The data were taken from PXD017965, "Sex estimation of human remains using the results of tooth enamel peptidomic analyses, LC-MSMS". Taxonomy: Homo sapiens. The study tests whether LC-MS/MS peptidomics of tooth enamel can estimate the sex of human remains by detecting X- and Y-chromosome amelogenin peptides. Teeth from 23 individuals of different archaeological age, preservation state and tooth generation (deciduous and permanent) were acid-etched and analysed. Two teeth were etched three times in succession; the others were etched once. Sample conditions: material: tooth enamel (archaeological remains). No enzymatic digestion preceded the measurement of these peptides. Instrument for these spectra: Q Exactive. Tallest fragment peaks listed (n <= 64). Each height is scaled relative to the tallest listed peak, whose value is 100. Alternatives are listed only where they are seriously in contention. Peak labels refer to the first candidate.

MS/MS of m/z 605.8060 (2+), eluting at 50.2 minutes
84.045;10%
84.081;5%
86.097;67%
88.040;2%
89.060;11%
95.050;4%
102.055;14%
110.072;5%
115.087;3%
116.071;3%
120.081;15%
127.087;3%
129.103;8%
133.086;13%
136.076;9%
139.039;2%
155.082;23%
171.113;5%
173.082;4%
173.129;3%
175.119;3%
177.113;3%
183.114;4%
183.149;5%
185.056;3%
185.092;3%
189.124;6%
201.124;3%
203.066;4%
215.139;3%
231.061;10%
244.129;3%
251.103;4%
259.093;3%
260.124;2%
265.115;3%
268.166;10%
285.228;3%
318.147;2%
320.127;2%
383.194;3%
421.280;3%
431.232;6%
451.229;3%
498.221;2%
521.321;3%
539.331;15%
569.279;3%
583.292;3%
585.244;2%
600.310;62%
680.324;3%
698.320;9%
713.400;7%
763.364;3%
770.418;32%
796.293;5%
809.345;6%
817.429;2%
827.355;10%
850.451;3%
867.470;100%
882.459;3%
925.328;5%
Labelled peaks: y3 +PSG at 260.12; y6 +PRS at 600.31; y7 +L at 713.40; y8 +G at 770.42; y9 +P at 867.47; b2 +DD at 231.06; b5 +IPG at 498.22; y9-NH3 at 850.45; a1 at 88.04; a2 at 203.07; int(PG-CO) at 127.09; int(PG) at 155.08; int(GL) at 171.11; int(SP) at 185.09; int(IPG) at 268.17; int(DIPG) at 383.19; int(PGLPR) at 521.32; imm(L/I) at 86.10
Likeliest peptide: DDIPGLPRSPSG [99%]
Formula: C51H83N15O19 | Theoretical neutral mass: 1209.5990 Da | Mass error: -1.3 ppm | Matched intensity: 59% | Backbone bonds with an ion: 6 of 11 | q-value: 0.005 | From protein: Ameloblastin (AMBN, Q9NP70) | Taxon: Homo sapiens